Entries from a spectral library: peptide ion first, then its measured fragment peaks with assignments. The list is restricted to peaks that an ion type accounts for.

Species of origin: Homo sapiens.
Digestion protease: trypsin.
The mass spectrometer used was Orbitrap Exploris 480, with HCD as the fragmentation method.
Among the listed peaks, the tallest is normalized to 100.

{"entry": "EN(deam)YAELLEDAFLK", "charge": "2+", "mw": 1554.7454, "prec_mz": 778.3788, "mz": [120.081,129.102,130.086,136.076,147.113,201.087,217.082,227.066,235.108,245.077,260.197,316.114,334.140,350.135,364.151,390.130,407.266,408.140,429.198,451.182,461.167,478.303,479.177,590.209,593.328,608.220,703.292,704.361,721.306,722.372,835.456,948.540,1059.573,1077.582,1148.619], "intensity": [8,4,6,77,7,16,9,11,10,58,16,4,6,5,12,45,13,32,5,8,32,16,10,24,22,11,6,5,5,49,78,100,12,75,56], "assignment": ["F immonium","y1-H2O","y1-NH3","Y immonium","y1","AE internal","a2","b2-H2O","YA internal","b2","y2","EDA internal","DAF internal","N(deam)YA internal","YAE internal","b3-H2O","y3","b3","LEDA internal","a4","b4-H2O","y4","b4","b5-H2O","y5","b5","b6-H2O","y6-H2O","b6","y6","y7","y8","y9-H2O","y9","y10"]}
Estimated confidence: secure